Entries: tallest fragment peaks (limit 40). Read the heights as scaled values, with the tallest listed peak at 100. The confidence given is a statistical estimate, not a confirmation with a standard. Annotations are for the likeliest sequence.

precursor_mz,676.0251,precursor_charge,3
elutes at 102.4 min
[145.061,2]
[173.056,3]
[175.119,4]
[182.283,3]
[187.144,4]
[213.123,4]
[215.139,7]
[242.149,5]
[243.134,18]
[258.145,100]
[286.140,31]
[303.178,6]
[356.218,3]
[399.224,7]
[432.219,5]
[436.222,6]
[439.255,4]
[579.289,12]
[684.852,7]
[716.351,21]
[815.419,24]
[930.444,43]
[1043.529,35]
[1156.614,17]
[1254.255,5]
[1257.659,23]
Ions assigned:
  175.119 y1 +R
  303.178 y2 +Q
  432.219 y3 +E
  579.289 y4 +F
  716.351 y5 +H
  815.419 y6 +V
  930.444 y7 +D
  1043.529 y8 +I
  1156.614 y9 +L
  1257.659 y10 +T
  173.056 b1 +[Carbamidomethyl]-D
  286.140 b2 +L
  399.224 b3 +L
  684.852 y11-NH3²⁺
  145.061 a1
  258.145 a2
  187.144 TL-CO internal
  215.139 TL internal
  242.149 LQ internal
  243.134 LE internal
  356.218 LLE internal
Proposed peptides:
* [Carbamidomethyl]-DLLELQTLIDVHFEQR 0.85
* none of these 0.15
Modifications: carbamidomethylation on the N-terminus
Precursor mass error: +0.2 ppm
Intensity explained: 94%
Source protein: Troponin T, slow skeletal muscle (Tnnt1, O88346)
Position in protein: 74-89
Order taken from the database: E4-Q6

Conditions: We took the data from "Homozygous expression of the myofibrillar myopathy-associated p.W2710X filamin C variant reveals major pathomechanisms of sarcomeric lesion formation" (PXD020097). Material from Mus musculus was analysed. Recorded for this sample: material: soleus muscle fiber sarcoplasm, laser-microdissected; extract: tryptic digest. The protease here was trypsin. Instrument: Q Exactive.